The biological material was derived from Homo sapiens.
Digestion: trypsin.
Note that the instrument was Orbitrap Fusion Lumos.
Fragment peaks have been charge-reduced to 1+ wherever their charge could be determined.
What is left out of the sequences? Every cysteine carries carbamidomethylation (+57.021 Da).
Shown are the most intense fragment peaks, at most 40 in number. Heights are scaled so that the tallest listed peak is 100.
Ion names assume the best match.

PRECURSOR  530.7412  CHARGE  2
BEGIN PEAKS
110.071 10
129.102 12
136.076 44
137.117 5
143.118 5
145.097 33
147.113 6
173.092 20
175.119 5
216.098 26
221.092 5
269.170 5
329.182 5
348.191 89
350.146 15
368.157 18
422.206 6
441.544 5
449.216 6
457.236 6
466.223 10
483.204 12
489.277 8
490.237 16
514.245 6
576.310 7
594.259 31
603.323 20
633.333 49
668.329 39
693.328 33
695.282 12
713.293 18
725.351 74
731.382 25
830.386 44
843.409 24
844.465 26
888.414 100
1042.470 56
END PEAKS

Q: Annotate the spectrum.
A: 110.071 = imm H, 136.076 = imm Y, 348.191 = y2, 350.146 = b3-H2O, 368.157 = b3, 449.216 = b4-H2O, 466.223 = y7++, 483.204 = internal HVMD, 594.259 = y4, 693.328 = y5, 695.282 = b6-H2O, 713.293 = b6, 830.386 = y6

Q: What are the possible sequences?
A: ETHVMDYR(+10) 99%

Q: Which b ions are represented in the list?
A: b3 and b6.